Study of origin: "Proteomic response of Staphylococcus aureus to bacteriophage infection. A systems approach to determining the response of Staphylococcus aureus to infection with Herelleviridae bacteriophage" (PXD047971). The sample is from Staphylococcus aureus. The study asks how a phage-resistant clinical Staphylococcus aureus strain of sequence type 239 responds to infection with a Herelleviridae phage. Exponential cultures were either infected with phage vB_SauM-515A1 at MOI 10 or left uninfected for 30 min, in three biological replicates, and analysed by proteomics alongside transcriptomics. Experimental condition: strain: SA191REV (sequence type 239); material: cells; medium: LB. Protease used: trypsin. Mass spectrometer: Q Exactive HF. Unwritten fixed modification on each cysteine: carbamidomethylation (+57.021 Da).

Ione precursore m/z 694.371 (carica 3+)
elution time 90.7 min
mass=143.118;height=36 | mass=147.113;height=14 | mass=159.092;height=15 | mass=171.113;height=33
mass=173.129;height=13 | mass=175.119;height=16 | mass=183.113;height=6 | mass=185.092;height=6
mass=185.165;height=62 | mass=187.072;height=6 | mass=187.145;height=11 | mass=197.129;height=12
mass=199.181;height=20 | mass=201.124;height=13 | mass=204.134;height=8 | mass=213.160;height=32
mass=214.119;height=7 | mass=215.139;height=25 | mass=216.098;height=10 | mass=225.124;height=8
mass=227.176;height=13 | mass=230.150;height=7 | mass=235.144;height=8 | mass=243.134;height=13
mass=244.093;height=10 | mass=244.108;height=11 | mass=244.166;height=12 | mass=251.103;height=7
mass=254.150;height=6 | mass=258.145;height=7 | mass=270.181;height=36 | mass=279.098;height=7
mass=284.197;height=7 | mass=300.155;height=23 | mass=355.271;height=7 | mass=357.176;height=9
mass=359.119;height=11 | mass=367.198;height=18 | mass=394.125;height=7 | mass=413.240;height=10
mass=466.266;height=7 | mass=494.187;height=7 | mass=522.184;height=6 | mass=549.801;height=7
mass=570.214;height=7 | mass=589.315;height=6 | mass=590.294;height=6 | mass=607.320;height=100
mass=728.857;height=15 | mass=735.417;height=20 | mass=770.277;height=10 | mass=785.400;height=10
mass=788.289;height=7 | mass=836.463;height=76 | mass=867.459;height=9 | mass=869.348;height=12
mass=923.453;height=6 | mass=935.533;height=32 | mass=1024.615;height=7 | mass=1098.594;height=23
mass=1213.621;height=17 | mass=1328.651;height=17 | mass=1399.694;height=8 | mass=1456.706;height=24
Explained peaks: [(175.119, "y1+ +R"), (607.320, "y5+"), (735.417, "y6+ +K"), (836.463, "y7+ +T"), (935.533, "y8+ +V"), (1098.594, "y9+ +Y"), (549.801, "y9++"), (1213.621, "y10+ +D"), (1328.651, "y11+ +D"), (1399.694, "y12+ +A"), (1456.706, "y13+ +G"), (728.857, "y13++"), (785.400, "y14++ +L"), (213.160, "b2+ +VL"), (270.181, "b3+ +G"), (589.315, "y5-H2O+"), (590.294, "y5-NH3+"), (185.165, "a2+"), (143.118, "LG-CO internal"), (171.113, "LG internal"), (173.129, "VT-CO internal"), (183.113, "VT-H2O internal"), (187.072, "AD internal"), (201.124, "VT internal"), (215.139, "LE-CO internal"), (225.124, "LE-H2O internal"), (230.150, "TK internal"), (243.134, "LE internal"), (244.093, "GAD internal"), (251.103, "DY-CO internal"), (279.098, "DY internal"), (284.197, "LGL internal"), (300.155, "GLE internal"), (357.176, "LGAD internal"), (359.119, "GADD internal"), (394.125, "DDY internal"), (413.240, "LGLE internal")]
Call: VLGLELGADDYVTKPFSTR
Confidence: 99%
Theoretical neutral mass: 2080.0841 Da
Cleavages seen: 13 of 18
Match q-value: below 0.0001
Neutral mass: 2080.091 Da
Probably co-isolated: DSEHTMSVLTITSNVVYGK, 3+, precursor 694.35. Ions: y1+ 147.113, y2+ 204.134, y3+ 367.198, y4+ 466.266, b5+ 570.214, b7+ 788.289, y8+ 867.459